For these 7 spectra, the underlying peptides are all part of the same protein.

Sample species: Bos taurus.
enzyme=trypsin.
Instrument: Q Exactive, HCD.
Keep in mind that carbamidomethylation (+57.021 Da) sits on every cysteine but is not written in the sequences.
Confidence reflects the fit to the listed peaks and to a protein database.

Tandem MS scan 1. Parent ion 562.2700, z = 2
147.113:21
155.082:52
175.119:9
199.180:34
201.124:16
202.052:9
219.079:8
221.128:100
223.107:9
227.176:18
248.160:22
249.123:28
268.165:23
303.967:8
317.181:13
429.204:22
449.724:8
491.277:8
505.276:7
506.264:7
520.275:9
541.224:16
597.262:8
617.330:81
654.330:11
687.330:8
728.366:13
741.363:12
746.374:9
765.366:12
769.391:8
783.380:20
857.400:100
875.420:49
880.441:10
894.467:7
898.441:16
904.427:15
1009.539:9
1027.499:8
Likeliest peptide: TFEEPPFEK - 99%
Peak identities:
857.40 → y7-H2O
221.13 → a2
617.33 → y5
875.42 → y7
249.12 → b2
429.20 → y7-H2O^2+
147.11 → y1
728.37 → y6-H2O
520.28 → y4
746.37 → y6

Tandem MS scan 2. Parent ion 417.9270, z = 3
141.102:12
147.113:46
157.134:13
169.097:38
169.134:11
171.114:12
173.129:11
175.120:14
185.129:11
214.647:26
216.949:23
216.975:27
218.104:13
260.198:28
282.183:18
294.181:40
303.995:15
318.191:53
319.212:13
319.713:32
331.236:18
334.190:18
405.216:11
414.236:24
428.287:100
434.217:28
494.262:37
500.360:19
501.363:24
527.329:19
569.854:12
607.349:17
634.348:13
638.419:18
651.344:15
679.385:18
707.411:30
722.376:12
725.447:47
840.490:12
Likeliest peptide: IGLKDPTVPAIK - 99%
Peak identities:
428.29 → y4
725.45 → y7
147.11 → y1
707.41 → b7-H2O
260.20 → y2
214.65 → y4^2+
414.24 → GLKD internal
527.33 → b5
331.24 → y3
282.18 → PAI internal
607.35 → b6-NH3
171.11 → b2
569.85 → y11^2+
840.49 → y8

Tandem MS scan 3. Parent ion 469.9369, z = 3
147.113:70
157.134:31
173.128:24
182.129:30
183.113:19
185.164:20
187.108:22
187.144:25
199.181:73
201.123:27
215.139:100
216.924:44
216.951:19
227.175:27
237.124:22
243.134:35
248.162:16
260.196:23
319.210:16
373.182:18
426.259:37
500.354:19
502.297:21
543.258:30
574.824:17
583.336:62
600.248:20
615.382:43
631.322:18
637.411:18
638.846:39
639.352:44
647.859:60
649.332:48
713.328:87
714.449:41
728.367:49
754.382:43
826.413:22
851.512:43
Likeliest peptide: LENSLHVLNQIK - 99%
Peak identities:
215.14 → a2
147.11 → y1
583.34 → y10^2+
647.86 → y11^2+
639.35 → y11-NH3^2+
615.38 → y5
851.51 → y7
714.45 → y6
638.85 → y11-H2O^2+
426.26 → y7^2+
243.13 → b2
201.12 → SL internal
173.13 → SL-CO internal
260.20 → y2
502.30 → y4
183.11 → SL-H2O internal
574.82 → y10-NH3^2+

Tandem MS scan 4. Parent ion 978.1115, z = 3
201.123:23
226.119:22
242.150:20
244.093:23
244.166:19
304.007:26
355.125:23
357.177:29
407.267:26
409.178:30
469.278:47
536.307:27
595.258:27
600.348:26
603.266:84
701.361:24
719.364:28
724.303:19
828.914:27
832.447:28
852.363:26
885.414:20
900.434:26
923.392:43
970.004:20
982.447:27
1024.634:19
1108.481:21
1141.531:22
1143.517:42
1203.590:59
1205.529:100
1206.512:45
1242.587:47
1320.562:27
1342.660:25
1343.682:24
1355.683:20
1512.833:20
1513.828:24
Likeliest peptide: LNELDSEVQDIVEQDPGQAQEWM(+15.99)DK - 99%
Peak identities:
1205.53 → y10
603.27 → y10^2+
923.39 → y7
1143.52 → b10
409.18 → y3
357.18 → b3
595.26 → y4
1320.56 → y11
852.36 → y6
900.43 → b8
1141.53 → y10-CH4SO
1108.48 → y9
1355.68 → b12
724.30 → y5

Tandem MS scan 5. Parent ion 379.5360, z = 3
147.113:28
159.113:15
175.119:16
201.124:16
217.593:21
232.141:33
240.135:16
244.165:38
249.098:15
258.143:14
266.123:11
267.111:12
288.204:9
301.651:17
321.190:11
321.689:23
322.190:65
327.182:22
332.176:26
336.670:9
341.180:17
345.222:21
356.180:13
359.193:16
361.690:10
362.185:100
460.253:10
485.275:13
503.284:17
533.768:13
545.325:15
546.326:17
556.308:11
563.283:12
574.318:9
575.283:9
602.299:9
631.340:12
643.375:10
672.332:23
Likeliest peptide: KETFGAEQVK - 99%
Peak identities:
147.11 → y1
341.18 → b3-H2O
503.28 → y4
359.19 → b3
240.14 → b2-H2O
258.14 → b2
485.28 → y4-H2O
631.34 → y6
563.28 → b5
556.31 → y5-H2O
574.32 → y5

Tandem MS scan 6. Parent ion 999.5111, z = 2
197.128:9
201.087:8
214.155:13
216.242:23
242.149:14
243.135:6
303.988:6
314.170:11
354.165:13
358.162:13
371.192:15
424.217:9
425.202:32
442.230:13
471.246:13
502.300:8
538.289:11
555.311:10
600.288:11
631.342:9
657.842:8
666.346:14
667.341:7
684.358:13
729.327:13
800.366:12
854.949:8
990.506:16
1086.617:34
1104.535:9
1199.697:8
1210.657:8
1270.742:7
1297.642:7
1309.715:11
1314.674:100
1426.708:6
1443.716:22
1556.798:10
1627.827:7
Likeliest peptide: QLEALEPLNMEVENQIK - 99%
Peak identities:
1314.67 → y11
425.20 → b4-NH3
1443.72 → y12
371.19 → b3
666.35 → b6-H2O
242.15 → b2
358.16 → EVE internal
354.17 → b3-NH3
442.23 → b4
214.16 → a2
684.36 → b6
538.29 → b5-NH3
314.17 → LEA internal
555.31 → b5
1556.80 → y13
424.22 → b4-H2O
631.34 → y5
1104.54 → y9
657.84 → y11^2+
201.09 → EA internal
502.30 → y4
1297.64 → y11-NH3
1627.83 → y14
243.14 → LE internal

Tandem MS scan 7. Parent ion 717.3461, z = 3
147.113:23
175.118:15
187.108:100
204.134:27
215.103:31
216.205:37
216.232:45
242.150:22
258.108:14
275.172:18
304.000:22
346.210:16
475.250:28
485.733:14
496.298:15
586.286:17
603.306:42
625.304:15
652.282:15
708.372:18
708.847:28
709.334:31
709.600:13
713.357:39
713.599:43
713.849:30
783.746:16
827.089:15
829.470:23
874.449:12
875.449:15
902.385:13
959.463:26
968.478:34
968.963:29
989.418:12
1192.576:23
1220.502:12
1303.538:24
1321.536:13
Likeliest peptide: DVEEDRASSSSGTIIQEAAGK - 99%
Peak identities:
187.11 → a2
603.31 → y6
968.48 → y19^2+
215.10 → b2
475.25 → y5
204.13 → y2
959.46 → y19-H2O^2+
1303.54 → b13-H2O
829.47 → y8
147.11 → y1
242.15 → IQ internal
275.17 → y3
586.29 → y6-NH3
346.21 → y4
652.28 → b13-H2O^2+
258.11 → QE internal
1321.54 → b13
902.39 → b8
1220.50 → b12
989.42 → b9

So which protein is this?
Nesprin-2 (SYNE2, F1MF78).